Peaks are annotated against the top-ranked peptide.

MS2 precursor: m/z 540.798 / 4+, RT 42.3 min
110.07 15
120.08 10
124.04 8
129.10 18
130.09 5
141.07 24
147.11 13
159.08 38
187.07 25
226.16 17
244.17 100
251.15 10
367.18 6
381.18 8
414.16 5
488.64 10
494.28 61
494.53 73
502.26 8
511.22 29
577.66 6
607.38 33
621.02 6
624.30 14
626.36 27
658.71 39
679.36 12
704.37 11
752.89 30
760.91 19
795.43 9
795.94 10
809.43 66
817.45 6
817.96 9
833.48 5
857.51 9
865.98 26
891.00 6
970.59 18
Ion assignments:
m/z 147.11: y1 +K
m/z 244.17: y2 +P
m/z 607.38: y10^2+
m/z 488.64: y12^3+ +LH
m/z 833.48: y14^2+ +SD
m/z 626.36: y16^3+ +PN
m/z 658.71: y17^3+ +P
m/z 494.28: y17^4+
m/z 187.07: b2 +GE
m/z 381.18: b4 +PP
m/z 129.10: y1-H2O
m/z 130.09: y1-NH3
m/z 226.16: y2-H2O
m/z 159.08: a2
m/z 414.16: internal-PNSD
m/z 511.22: internal-PPNSD
m/z 624.30: internal-PPNSDL
m/z 110.07: imm. H
m/z 120.08: imm. F
m/z 494.53: y17^4+ iso1
Proposed sequence: GEPPNSDLHPMRVLFLIPK
Conf.: 0.90
Modifications: none
Matched intensity: 65%
Source protein: Serine/threonine-protein kinase 25 (STK25, O00506)
Species: Homo sapiens

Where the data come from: The sample is from Homo sapiens. Proteolysis was carried out with trypsin. These are HCD spectra.